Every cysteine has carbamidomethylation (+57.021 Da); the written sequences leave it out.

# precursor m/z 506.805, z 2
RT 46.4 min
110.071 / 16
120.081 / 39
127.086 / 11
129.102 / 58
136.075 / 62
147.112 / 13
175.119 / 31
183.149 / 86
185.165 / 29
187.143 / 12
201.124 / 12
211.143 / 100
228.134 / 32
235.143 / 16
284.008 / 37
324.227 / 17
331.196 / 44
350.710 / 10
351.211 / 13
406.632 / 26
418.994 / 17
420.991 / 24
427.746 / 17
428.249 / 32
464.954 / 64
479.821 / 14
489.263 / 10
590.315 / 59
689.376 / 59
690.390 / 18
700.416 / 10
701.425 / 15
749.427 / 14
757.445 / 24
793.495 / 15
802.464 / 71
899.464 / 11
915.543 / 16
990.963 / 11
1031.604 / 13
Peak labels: 211.143: b2 | 183.149: a2 | 802.464: y8 | 590.315: y6 | 689.376: y7 | 129.102: y1-18 | 331.196: y3 | 324.227: b3 | 915.543: y9 | 147.112: y1 | 201.124: internal-VT | 489.263: y5
Candidate sequences:
- PLIVTGTPSK (prob. 99%)
PTMs: none; Molecular formula: C46H81N11O14; Calculated monoisotopic mass: 1011.5964 Da; Share of listed intensity explained: 46%; Protein match: Polypeptide N-acetylgalactosaminyltransferase 16 (GALNT16, Q8N428); Taxon: Homo sapiens; Stretches of unproven order: G6-T7, P8-S9

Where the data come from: The sample analysed here came from Homo sapiens. Fragmentation type: HCD.